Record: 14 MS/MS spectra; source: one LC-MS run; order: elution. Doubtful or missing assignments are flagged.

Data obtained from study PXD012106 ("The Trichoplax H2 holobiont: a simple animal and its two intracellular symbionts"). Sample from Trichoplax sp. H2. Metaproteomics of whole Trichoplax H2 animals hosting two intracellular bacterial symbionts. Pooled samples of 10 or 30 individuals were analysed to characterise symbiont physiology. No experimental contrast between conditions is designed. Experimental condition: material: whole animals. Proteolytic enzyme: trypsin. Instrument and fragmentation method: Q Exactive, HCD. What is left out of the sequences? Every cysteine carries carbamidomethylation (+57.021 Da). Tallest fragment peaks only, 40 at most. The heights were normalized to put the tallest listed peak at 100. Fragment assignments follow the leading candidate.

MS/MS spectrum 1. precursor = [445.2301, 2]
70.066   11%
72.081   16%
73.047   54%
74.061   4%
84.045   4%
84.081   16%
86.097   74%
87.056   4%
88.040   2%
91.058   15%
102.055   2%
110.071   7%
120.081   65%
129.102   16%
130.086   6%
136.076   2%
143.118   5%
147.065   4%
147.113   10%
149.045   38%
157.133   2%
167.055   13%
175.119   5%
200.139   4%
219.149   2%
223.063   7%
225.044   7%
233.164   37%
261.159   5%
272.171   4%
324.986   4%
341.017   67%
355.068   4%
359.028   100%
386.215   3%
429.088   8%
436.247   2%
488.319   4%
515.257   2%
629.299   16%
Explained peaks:
m/z 175.119: y1
m/z 272.171: y2
m/z 386.215: y3
m/z 515.257: y4
m/z 629.299: y5
m/z 261.159: b2
m/z 233.164: a2
m/z 70.066: imm(P)
m/z 84.045: imm(E-H2O)
m/z 86.097: imm(L/I)
m/z 87.056: imm(N)
m/z 102.055: imm(E)
m/z 120.081: imm(F)
Top hit: FLNENPR [95%]
Cleavages seen: 5 of 6
Protein: Carboxylic ester hydrolase (TRIADDRAFT_61106, B3SA22)

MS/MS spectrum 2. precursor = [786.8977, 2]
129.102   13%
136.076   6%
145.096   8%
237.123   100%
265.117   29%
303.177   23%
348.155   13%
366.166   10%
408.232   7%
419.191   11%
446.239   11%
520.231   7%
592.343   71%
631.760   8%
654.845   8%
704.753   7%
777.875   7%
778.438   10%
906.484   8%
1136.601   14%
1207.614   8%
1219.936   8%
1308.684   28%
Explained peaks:
m/z 592.343: y5
m/z 778.438: y7
m/z 1136.601: y10
m/z 1207.614: y11
m/z 1308.684: y12
m/z 654.845: y12^2
m/z 265.117: b2
m/z 366.166: b3
m/z 129.102: y1-H2O
m/z 348.155: b3-H2O
m/z 419.191: b4-H2O
m/z 520.231: b5-H2O
m/z 237.123: a2
m/z 446.239: internal-PYGK
m/z 136.076: imm(Y)
Top hit: TYTATEQSVPYGKK [90%]
Cleavages seen: 5 of 13
Protein: P-type domain-containing protein (TRIADDRAFT_25103, B3RWC4)

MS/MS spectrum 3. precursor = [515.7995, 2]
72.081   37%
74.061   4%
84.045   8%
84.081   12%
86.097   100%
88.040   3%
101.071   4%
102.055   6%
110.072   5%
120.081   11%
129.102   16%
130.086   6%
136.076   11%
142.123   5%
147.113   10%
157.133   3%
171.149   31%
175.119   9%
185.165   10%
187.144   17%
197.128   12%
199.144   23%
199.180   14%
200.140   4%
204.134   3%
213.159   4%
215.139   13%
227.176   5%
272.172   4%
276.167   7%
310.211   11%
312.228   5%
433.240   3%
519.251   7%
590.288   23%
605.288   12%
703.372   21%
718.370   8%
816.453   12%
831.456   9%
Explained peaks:
m/z 175.119: y1
m/z 276.167: y2
m/z 519.251: y4
m/z 590.288: y5
m/z 703.372: y6
m/z 816.453: y7
m/z 215.139: b2
m/z 197.128: b2-H2O
m/z 310.211: b3-H2O
m/z 187.144: a2
m/z 199.180: internal-IL-CO
m/z 227.176: internal-IL
m/z 74.061: imm(T)
m/z 84.045: imm(E-H2O)
m/z 86.097: imm(L/I)
m/z 102.055: imm(E)
Top hit: LTILANETR [99%]
Cleavages seen: 6 of 8
Protein: Uncharacterized protein (TRIADDRAFT_59691, B3S665)

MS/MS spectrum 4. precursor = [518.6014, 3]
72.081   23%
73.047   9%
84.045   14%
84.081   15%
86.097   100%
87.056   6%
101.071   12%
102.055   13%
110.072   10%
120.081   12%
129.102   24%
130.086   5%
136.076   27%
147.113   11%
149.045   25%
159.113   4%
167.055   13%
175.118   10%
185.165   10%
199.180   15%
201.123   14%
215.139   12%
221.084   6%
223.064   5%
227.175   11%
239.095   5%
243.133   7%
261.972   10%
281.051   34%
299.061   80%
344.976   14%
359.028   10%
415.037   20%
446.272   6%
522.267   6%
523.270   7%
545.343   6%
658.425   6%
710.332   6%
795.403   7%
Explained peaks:
m/z 147.113: y1
m/z 129.102: y1-H2O
m/z 130.086: y1-NH3
m/z 101.071: a1
m/z 84.045: imm(E-H2O)
m/z 84.081: imm(K-NH3)
m/z 86.097: imm(L/I)
m/z 87.056: imm(N)
m/z 102.055: imm(E)
m/z 110.072: imm(H)
Top hit: QSLLEAANDAGIHSK [60%]

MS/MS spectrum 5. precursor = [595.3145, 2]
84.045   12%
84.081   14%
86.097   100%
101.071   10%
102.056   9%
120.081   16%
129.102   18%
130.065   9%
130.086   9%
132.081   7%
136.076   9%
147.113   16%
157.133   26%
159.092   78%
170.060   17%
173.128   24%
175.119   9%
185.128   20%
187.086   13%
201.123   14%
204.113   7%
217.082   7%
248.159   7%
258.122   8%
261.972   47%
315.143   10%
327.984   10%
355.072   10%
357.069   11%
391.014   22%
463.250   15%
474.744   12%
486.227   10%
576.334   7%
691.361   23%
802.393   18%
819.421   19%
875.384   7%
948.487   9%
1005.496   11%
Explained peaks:
m/z 147.113: y1
m/z 248.159: y2
m/z 463.250: y4
m/z 576.334: y5
m/z 691.361: y6
m/z 819.421: y7
m/z 1005.496: y8
m/z 185.128: b2
m/z 129.102: y1-H2O
m/z 130.086: y1-NH3
m/z 802.393: y7-NH3
m/z 157.133: a2
m/z 173.128: internal-IS-CO
m/z 201.123: internal-IS
m/z 258.122: internal-AW
m/z 315.143: internal-WQ
m/z 84.045: imm(Q-NH3)
m/z 84.081: imm(K-NH3)
m/z 86.097: imm(L/I)
m/z 101.071: imm(Q)
m/z 159.092: imm(W)
Top hit: IAWQDISQTK [99%]
Cleavages seen: 7 of 9

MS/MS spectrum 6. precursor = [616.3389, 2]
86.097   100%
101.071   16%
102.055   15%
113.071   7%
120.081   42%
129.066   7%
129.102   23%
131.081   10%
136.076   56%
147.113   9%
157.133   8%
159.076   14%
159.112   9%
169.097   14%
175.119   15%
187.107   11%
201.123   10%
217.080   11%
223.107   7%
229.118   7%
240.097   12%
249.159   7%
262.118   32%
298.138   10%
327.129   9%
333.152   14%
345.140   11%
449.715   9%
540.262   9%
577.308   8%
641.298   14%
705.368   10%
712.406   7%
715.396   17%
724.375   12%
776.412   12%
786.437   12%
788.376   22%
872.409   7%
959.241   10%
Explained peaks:
m/z 147.113: y1
m/z 715.396: y7
m/z 786.437: y8
m/z 262.118: b2
m/z 333.152: b3
m/z 129.102: y1-H2O
m/z 724.375: b8-H2O
m/z 86.097: imm(L/I)
m/z 102.055: imm(E)
m/z 120.081: imm(F)
Top hit: FNAIAPGAIETK [90%]
Cleavages seen: 5 of 11
Protein: 2,4-dienoyl-CoA reductase (TRIADDRAFT_63390, B3S7E9)

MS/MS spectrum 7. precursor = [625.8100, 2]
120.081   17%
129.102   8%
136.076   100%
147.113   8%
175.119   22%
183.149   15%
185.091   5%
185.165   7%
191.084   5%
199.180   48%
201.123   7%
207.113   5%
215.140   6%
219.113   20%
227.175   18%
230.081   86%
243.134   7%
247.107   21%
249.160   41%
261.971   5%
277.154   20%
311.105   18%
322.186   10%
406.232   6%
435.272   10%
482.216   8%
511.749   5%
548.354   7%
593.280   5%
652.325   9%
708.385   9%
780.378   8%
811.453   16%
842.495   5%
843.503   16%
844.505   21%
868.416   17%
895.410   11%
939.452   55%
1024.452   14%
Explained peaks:
m/z 175.119: y1
m/z 482.216: y3
m/z 652.325: y5
m/z 780.378: y6
m/z 895.410: y7
m/z 1024.452: y8
m/z 227.175: b2
m/z 199.180: a2
m/z 120.081: imm(F)
Top hit: LLEDQGLFCR [90%]
Cleavages seen: 6 of 9
Protein: Methyltransferase domain-containing protein (TRIADDRAFT_61335, B3SAP8)
Further peaks fit a co-eluting peptide: YM[Oxidation]ACCLLFR (2+, m/z 625.28): b2 311.105, y2 322.186, y3 435.272, y4 548.354, y5 708.385, y6 868.416, y7 939.452

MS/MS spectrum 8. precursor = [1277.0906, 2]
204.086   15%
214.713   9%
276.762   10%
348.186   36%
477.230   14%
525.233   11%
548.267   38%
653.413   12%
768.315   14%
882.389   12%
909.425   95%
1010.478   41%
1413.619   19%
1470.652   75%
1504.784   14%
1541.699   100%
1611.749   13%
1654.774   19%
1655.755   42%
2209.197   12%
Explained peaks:
m/z 348.186: y4
m/z 477.230: y5
m/z 548.267: y6
m/z 909.425: y9
m/z 1010.478: y10
m/z 1413.619: y14
m/z 1470.652: y15
m/z 1541.699: y16
m/z 1654.774: y17
m/z 525.233: b5-H2O
m/z 768.315: b8-H2O
m/z 882.389: b9-NH3
Top hit: EVANEGDALIAGGMSQTPTYAEGGSK [90%]
Cleavages seen: 9 of 25
Protein: Hcy-binding domain-containing protein (TRIADDRAFT_63717, B3RR63)

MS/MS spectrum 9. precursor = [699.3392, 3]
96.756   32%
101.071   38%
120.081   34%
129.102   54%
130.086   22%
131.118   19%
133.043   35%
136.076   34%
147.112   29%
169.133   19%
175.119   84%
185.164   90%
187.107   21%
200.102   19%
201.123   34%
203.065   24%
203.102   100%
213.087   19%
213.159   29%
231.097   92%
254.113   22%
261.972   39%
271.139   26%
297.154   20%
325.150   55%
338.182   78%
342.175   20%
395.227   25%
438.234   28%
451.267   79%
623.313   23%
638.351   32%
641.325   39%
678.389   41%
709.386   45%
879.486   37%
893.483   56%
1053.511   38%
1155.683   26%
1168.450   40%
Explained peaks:
m/z 175.119: y1
m/z 338.182: y2
m/z 200.102: b2
m/z 271.139: b3
m/z 342.175: b4
m/z 641.325: b7
m/z 254.113: b3-NH3
m/z 325.150: b4-NH3
m/z 438.234: b5-NH3
m/z 623.313: b7-H2O
m/z 101.071: a1
m/z 133.043: imm(C(cam))
m/z 136.076: imm(Y)
Top hit: QAAALADISESCSQNIVYR [90%]
Cleavages seen: 6 of 18
Protein: Uncharacterized protein (TRIADDRAFT_60571, B3S8K5)

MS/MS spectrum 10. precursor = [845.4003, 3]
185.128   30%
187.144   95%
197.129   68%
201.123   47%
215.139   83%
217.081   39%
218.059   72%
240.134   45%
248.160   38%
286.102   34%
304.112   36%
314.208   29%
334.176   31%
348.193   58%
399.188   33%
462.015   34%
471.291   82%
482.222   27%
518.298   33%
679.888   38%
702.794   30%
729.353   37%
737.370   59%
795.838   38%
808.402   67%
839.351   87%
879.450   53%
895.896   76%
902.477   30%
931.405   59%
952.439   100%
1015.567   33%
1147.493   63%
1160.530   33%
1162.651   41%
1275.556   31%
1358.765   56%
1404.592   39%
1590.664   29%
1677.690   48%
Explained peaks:
m/z 248.160: y2
m/z 729.353: y6
m/z 931.405: y8
m/z 1147.493: y10
m/z 1275.556: y11
m/z 1404.592: y12
m/z 702.794: y12^2
m/z 1590.664: y13
m/z 795.838: y13^2
m/z 1677.690: y14
m/z 839.351: y14^2
m/z 895.896: y15^2
m/z 952.439: y16^2
m/z 1160.530: y20^2
m/z 215.139: b2
m/z 197.129: b2-H2O
m/z 187.144: a2
m/z 201.123: internal-SI
m/z 217.081: internal-TD
m/z 286.102: internal-TDS-H2O
m/z 304.112: internal-TDS
m/z 314.208: internal-SIL
Top hit: LTTDSILLSWEQSESDSHQETK [99%]
Cleavages seen: 11 of 21
Protein: Myosin light chain kinase, smooth muscle (TRIADDRAFT_22755, B3RRX3)

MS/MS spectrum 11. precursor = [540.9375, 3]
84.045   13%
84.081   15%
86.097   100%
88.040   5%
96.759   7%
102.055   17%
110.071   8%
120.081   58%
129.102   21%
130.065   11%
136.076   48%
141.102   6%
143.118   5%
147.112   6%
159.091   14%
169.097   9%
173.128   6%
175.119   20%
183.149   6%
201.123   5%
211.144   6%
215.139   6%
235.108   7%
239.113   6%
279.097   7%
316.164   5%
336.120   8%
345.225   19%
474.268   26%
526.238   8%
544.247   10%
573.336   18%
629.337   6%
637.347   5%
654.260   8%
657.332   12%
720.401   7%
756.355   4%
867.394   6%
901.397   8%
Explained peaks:
m/z 175.119: y1
m/z 345.225: y3
m/z 474.268: y4
m/z 573.336: y5
m/z 720.401: y6
m/z 544.247: b5
m/z 657.332: b6
m/z 901.397: b8
m/z 526.238: b5-H2O
m/z 629.337: a6
m/z 173.128: internal-SL-CO
m/z 201.123: internal-SL
m/z 84.045: imm(E-H2O)
m/z 86.097: imm(L/I)
m/z 88.040: imm(D)
m/z 102.055: imm(E)
m/z 120.081: imm(F)
Top hit: RDQGSLEDFVEGLR [99%]
Cleavages seen: 7 of 13
Protein: EF-hand domain-containing protein (TRIADDRAFT_60842, B3S9B3)

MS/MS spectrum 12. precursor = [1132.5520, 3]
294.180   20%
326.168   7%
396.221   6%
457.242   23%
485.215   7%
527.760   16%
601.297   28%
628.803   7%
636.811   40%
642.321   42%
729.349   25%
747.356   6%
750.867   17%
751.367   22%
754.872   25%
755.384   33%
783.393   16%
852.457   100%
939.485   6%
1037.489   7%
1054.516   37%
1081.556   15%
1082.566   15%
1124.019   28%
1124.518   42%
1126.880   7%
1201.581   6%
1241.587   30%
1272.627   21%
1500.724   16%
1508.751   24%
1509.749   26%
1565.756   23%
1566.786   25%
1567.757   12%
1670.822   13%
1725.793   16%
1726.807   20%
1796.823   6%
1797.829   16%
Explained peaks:
m/z 294.180: y2
m/z 457.242: y3
m/z 852.457: y7
m/z 1081.556: y9
m/z 1241.587: y10
m/z 1508.751: y13
m/z 754.872: y13^2
m/z 1565.756: y14
m/z 783.393: y14^2
m/z 1725.793: y15
m/z 1796.823: y16
m/z 642.321: b5
m/z 729.349: b6
m/z 939.485: b8
m/z 1054.516: b9
m/z 527.760: b9^2
m/z 1201.581: b10
m/z 601.297: b10^2
m/z 1272.627: b11
m/z 636.811: b11^2
m/z 1500.724: b13
m/z 750.867: b13^2
m/z 1670.822: b15
m/z 1037.489: b9-NH3
m/z 1126.880: parent-NH3^3
m/z 326.168: internal-PLD
m/z 396.221: internal-QPLG
m/z 751.367: b13^2+i
m/z 1082.566: y9+i
m/z 1509.749: y13+i
m/z 1726.807: y15+i
Top hit: QRVEESPLDFAIDVACGPGLCTQPLGQYFK [99%]
Cleavages seen: 16 of 29
Protein: Methyltransferase type 11 domain-containing protein (TRIADDRAFT_61353, B3SAR5)

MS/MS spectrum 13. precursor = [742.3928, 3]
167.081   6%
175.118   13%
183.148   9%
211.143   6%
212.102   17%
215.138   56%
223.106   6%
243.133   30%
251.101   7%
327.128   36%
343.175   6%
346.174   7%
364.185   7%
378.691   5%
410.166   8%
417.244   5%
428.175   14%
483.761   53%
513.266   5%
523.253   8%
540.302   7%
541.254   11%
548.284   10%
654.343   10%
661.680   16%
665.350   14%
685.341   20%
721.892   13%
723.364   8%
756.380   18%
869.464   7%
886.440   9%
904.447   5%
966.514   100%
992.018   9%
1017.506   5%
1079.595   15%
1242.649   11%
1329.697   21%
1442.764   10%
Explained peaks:
m/z 175.118: y1
m/z 417.244: y3
m/z 548.284: y4
m/z 685.341: y5
m/z 343.175: y5^2
m/z 756.380: y6
m/z 378.691: y6^2
m/z 869.464: y7
m/z 966.514: y8
m/z 483.761: y8^2
m/z 1079.595: y9
m/z 540.302: y9^2
m/z 1242.649: y10
m/z 1329.697: y11
m/z 665.350: y11^2
m/z 1442.764: y12
m/z 721.892: y12^2
m/z 992.018: y17^2
m/z 661.680: y17^3
m/z 243.133: b2
m/z 1017.506: b18-NH3^2
m/z 215.138: a2
m/z 183.148: internal-LP-CO
m/z 211.143: internal-LP
m/z 212.102: internal-PN
m/z 223.106: internal-SY-CO
m/z 251.101: internal-SY
m/z 327.128: internal-PND
m/z 346.174: internal-LSY-H2O
m/z 364.185: internal-LSY
m/z 428.175: internal-PNDT
m/z 654.343: internal-PNDTLL
Top hit: IEPNDTLLSYLPLAHMLER [99%]
Cleavages seen: 12 of 18
Protein: Long-chain-fatty-acid--CoA ligase (TRIADDRAFT_50825, B3S7J0)

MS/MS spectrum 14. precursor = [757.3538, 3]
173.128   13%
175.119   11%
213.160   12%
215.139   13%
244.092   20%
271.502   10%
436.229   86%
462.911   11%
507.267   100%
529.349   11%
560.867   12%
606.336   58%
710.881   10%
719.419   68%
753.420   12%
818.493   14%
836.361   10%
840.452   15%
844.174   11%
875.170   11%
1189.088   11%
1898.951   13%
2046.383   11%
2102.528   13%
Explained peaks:
m/z 175.119: y1
m/z 436.229: y4
m/z 507.267: y5
m/z 606.336: y6
m/z 719.419: y7
m/z 818.493: y8
m/z 836.361: b7
m/z 213.160: internal-VL
m/z 244.092: internal-EN
Top hit: DGCLNYIEENDEVLVAGFGR [90%]
Cleavages seen: 7 of 19
Protein: Small ribosomal subunit protein uS12 (TRIADDRAFT_63082, B3RI96)